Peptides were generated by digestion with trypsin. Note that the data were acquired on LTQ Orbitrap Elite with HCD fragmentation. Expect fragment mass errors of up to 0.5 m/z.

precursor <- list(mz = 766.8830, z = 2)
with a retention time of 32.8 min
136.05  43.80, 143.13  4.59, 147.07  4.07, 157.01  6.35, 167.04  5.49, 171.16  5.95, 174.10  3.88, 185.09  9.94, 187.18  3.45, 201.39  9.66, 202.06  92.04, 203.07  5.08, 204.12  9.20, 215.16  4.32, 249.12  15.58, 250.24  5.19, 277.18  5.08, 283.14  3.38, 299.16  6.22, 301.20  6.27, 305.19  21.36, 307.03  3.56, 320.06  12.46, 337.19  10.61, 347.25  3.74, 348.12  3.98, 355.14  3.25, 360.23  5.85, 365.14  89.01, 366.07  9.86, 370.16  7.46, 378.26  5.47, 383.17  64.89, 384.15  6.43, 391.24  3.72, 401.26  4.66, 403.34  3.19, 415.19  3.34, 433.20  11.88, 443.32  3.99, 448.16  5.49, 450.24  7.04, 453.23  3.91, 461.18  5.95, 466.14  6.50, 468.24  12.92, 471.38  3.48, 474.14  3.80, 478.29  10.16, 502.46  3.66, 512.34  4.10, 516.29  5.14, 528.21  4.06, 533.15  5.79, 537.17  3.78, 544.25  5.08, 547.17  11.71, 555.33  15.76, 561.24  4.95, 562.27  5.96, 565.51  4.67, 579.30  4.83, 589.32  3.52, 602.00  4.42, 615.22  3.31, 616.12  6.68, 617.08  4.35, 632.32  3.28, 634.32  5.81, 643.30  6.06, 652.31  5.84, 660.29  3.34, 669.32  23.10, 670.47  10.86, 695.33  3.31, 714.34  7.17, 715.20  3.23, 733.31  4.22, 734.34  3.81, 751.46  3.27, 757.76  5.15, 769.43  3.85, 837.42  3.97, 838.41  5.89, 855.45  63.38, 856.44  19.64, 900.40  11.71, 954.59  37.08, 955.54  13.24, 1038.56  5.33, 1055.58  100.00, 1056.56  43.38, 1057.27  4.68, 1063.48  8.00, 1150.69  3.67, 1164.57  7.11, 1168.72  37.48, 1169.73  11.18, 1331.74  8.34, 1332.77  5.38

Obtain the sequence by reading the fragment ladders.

For precursor m/z 766.8830 and charge 2+: neutral mass 1531.751 Da.

y series read C-terminus first; origin at water plus a proton (19.018):
y1 147.07: +128.05 = K/Q
y2 204.12: +57.05 = G
y3 305.19: +101.07 = T
y4 468.24: +163.05 = Y
y5 555.33: +87.09 = S
y6 669.32: +113.99 = N
y 855.45: +186.13 = tentatively W, or A + D, or E + G, or S + V, order unknown
y 954.59: +99.14 = V
y 1055.58: +100.99 = T
y 1168.72: +113.14 = L/I
y 1331.74: +163.02 = Y
Going from the last y ion to the whole peptide (MH+): 201.02 = tentatively N + S, order unknown

Reading the b ions from the N-terminus, with a proton (1.007) as the start:
b2 202.06: +201.05 = tentatively N + S, order unknown
b3 365.14: +163.08 = Y
b4 478.29: +113.15 = L/I
b5 579.30: +101.01 = T

Partial sequence: [201.05 Da]YLTV[186.13 Da]NSYTG(K/Q). L = Leu or Ile.

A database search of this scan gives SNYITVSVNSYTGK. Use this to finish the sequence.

201.05 Da is SN, whose residues add up to 201.075.
186.13 Da is SV, whose residues add up to 186.100.
Total: 1531.752 Da calculated, 1531.751 Da from the precursor.

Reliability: 99%
Peak annotations:
147.07 → y1
204.12 → y2
305.19 → y3
468.24 → y4
555.33 → y5
669.32 → y6
855.45 → y8
954.59 → y9
1055.58 → y10
1168.72 → y11
1331.74 → y12
202.06 → b2
365.14 → b3
478.29 → b4
579.30 → b5
187.18 → y2-17
652.31 → y6-17
751.46 → y7-17
837.42 → y8-18
838.41 → y8-17
1038.56 → y10-17
1150.69 → y11-18
185.09 → b2-17
347.25 → b3-18
348.12 → b3-17
461.18 → b4-17
561.24 → b5-18
562.27 → b5-17
660.29 → b6-18
174.10 → a2
337.19 → a3
136.05 → immonium Y
366.07 → b3 M+1
670.47 → y6 M+1
856.44 → y8 M+1
955.54 → y9 M+1
1056.56 → y10 M+1
1169.73 → y11 M+1
1332.77 → y12 M+1